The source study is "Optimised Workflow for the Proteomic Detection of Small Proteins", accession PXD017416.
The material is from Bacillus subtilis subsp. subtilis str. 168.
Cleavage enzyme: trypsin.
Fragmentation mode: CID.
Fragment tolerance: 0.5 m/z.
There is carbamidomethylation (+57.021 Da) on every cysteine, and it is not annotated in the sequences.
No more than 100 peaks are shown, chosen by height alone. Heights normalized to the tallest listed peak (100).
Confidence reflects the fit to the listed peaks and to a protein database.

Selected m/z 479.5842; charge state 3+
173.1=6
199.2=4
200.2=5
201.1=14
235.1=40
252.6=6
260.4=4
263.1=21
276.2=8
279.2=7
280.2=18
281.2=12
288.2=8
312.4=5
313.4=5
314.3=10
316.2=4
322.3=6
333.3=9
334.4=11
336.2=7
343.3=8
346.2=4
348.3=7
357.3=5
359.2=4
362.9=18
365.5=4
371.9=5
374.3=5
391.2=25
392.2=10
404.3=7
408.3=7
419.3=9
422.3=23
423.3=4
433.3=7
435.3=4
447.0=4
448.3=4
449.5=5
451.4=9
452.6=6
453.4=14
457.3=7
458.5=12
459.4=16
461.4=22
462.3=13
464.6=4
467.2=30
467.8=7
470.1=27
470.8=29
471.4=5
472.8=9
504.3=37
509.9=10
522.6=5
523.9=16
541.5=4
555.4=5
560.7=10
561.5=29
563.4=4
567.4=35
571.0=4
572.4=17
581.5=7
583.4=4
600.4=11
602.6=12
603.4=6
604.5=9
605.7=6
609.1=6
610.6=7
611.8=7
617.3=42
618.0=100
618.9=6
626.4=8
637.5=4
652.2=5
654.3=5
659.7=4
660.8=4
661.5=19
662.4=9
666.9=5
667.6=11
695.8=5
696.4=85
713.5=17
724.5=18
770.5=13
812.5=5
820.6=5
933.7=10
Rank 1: NDKELLGYLDTR
Confidence: 99%
Close rivals: none in contention
Molecular formula: C62H101N17O22 | Share of listed intensity explained: 21% | Protein match: Uncharacterized protein YbfF (ybfF, O31446) | Species: Bacillus subtilis | Neutral mass: 1435.731 Da
Peaks accounted for:
| m/z | ion |
|---|---|
| 276.2 | y2 |
| 334.4 | y5^2 |
| 362.9 | y6^2 |
| 391.2 | y3 |
| 419.3 | y7^2 |
| 458.5 | b8-H2O^2 |
| 467.2 | b8^2 |
| 504.3 | y4 |
| 523.9 | b9^2 |
| 572.4 | b10-H2O^2 or a5 |
| 600.4 | b5 |
| 604.5 | y10^2 |
| 667.6 | y5 |
| 713.5 | b6 |
| 724.5 | y6 |
| 770.5 | b7 |